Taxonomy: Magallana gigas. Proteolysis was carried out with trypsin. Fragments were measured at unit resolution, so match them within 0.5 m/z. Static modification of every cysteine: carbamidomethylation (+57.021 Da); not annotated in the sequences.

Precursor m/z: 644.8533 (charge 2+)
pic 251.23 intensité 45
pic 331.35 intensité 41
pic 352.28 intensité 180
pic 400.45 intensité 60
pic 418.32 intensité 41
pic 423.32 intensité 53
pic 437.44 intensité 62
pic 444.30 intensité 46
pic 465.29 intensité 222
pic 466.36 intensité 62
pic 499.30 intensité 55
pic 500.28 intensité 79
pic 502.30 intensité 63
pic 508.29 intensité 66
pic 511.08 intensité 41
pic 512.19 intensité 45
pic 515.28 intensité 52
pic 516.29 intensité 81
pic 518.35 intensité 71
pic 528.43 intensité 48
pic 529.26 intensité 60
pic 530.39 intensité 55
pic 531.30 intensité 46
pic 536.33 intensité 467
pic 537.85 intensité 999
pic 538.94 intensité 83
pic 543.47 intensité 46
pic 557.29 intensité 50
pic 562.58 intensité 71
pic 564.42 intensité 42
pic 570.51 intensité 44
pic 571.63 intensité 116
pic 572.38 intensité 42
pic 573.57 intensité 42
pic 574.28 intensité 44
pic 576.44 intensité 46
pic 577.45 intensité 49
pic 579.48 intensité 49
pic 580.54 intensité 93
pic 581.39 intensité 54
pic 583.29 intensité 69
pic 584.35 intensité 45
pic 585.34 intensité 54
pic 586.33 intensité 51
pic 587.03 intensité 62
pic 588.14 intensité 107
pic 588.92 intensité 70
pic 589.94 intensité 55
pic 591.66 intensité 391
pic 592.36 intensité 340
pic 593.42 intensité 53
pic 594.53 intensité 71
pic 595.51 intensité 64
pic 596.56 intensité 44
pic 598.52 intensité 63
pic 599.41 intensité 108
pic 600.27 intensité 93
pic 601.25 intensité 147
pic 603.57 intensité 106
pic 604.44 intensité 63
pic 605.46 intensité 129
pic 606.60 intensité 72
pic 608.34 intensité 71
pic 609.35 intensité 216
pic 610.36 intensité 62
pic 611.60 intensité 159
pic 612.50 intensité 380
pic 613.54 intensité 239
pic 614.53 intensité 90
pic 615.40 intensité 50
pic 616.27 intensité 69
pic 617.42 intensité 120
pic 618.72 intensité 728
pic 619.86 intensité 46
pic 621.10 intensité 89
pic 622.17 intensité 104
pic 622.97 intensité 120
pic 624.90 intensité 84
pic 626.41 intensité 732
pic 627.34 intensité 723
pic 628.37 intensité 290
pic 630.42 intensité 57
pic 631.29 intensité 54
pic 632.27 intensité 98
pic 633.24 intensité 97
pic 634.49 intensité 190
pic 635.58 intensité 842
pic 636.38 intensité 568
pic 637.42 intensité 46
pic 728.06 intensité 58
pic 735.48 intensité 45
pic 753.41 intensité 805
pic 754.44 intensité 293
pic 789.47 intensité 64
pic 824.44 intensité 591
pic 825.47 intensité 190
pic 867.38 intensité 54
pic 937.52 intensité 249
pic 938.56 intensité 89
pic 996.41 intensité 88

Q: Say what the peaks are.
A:
500.28: y4
599.41: y5 +V
753.41: y7 +PG
824.44: y8 +A
937.52: y9 +L
537.85: y10(2+) +H
352.28: b3 +ITH
465.29: b4 +L
536.33: b5 +A
789.47: b8 +PGV
735.48: y7-H2O
518.35: b5-H2O
508.29: a5
635.58: parent-H2O(2+)
466.36: b4 iso1
754.44: y7 iso1
825.47: y8 iso1
938.56: y9 iso1

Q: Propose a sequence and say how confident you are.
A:
- ITHLAPGVSHEK 99%

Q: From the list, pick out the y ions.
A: y4, y5, y7, y8, y9 and y10.